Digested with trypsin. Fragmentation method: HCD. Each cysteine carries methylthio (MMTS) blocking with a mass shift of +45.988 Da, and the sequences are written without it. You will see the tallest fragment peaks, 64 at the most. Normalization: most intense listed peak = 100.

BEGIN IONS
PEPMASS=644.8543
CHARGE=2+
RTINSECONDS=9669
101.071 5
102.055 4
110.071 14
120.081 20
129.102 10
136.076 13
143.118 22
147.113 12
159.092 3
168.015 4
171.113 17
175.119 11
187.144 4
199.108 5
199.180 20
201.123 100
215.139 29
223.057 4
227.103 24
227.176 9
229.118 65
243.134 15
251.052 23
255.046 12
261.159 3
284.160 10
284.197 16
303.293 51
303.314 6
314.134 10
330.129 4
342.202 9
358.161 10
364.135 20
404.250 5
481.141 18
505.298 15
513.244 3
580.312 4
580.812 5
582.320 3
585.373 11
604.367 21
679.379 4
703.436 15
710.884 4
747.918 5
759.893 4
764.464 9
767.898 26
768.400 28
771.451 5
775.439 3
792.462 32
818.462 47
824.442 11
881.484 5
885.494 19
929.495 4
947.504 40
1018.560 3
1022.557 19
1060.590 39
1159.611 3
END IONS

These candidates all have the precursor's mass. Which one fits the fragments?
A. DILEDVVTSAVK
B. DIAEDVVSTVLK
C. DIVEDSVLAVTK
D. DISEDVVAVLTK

DILEDVVTSAVK, choice A.

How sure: 0.99
Peaks accounted for:
immonium E: 102.055
y1-H2O: 129.102
y1: 147.113
a2: 201.123
b2: 229.118
b3: 342.202
LED internal: 358.161
y4: 404.250
y5: 505.298
y6: 604.367
y7: 703.436
y8: 818.462
y9-H2O: 929.495
y9: 947.504
y10: 1060.590